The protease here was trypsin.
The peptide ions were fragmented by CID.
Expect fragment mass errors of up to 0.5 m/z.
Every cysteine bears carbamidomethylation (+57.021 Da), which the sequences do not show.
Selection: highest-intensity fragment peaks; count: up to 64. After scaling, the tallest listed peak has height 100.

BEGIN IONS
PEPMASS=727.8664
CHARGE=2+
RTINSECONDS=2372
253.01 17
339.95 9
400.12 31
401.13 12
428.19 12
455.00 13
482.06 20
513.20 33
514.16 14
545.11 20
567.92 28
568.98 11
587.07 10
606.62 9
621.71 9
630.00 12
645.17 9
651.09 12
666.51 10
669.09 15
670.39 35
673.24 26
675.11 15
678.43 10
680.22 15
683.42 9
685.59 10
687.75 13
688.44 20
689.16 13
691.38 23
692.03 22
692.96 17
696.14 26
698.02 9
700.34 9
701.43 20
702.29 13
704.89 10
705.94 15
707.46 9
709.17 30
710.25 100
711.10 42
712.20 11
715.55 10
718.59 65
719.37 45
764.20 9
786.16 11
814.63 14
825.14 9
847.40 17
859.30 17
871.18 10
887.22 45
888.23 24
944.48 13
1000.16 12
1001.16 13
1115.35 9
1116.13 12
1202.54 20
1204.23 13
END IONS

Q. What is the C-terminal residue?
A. It is arginine (R).

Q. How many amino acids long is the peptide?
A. It contains 12 residues.

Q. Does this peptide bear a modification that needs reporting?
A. Negative.

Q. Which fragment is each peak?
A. 253.01 = b2; 339.95 = b3; 455.00 = b4; 545.11 = y4; 651.09 = b6-18; 669.09 = b6; 670.39 = y11^2+; 673.24 = y5; 718.59 = precursor-18^2+; 764.20 = b7-18; 786.16 = y6; 887.22 = y7; 888.23 = y7 13C; 1115.35 = y9; 1202.54 = y10

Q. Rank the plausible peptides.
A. DHSDITLQELQR, probability 0.99